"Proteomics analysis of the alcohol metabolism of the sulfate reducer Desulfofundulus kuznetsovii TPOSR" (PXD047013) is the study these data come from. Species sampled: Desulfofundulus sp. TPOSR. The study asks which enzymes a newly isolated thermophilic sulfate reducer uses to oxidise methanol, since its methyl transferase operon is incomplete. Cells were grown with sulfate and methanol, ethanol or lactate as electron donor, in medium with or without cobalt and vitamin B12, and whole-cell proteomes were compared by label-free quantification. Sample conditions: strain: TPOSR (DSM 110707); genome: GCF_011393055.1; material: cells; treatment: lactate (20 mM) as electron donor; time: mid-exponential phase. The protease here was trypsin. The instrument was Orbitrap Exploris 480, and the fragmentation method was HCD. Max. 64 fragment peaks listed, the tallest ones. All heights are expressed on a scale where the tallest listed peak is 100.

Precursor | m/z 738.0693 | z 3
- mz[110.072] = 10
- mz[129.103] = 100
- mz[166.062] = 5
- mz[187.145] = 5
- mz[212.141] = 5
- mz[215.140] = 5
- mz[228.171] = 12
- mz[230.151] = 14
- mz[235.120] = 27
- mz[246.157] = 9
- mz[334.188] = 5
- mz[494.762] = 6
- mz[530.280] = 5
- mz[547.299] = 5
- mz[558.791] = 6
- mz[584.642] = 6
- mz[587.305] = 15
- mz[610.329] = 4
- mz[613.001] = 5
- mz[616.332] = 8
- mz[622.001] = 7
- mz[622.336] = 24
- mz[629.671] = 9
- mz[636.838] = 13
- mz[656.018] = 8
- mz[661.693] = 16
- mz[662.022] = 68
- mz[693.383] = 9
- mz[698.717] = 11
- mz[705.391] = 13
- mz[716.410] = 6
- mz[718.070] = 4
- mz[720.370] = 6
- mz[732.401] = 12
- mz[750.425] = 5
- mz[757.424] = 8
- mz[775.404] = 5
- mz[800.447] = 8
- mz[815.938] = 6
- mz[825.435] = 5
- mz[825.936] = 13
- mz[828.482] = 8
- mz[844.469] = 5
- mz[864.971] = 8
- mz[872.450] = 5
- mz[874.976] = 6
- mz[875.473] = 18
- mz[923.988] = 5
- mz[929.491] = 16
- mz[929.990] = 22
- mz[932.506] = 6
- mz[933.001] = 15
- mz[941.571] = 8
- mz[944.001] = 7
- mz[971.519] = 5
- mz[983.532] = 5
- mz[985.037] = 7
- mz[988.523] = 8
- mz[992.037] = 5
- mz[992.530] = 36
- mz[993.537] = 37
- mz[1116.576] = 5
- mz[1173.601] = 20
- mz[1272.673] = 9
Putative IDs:
1) TKPHVNVGTIGHVDHGKTTLT | 90%
PTMs: none; Chemical formula: C96H158N30O30; Precursor error: +4.5 ppm; Matched intensity: 12%; Bonds covered: 6 of 20; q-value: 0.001; Source protein: Elongation factor Tu (tuf, A0A1M6M036); Location: 9-29; Neutral mass: 2211.186 Da; Cleavage: one end was not made by the enzyme; Order taken from the database: T1-K2, P3-H4, V5-H12, H15-G16, K17-T21
Peak labels: 110.072 Imm-H | 212.141 b2-H2O | 215.140 y2-H2O | 230.151 b2 | 661.693 y19+++ | 732.401 p-NH3+++ | 757.424 y7 | 825.435 b16++ | 872.450 y8 | 874.976 y17++ | 971.519 y9 | 992.037 y19++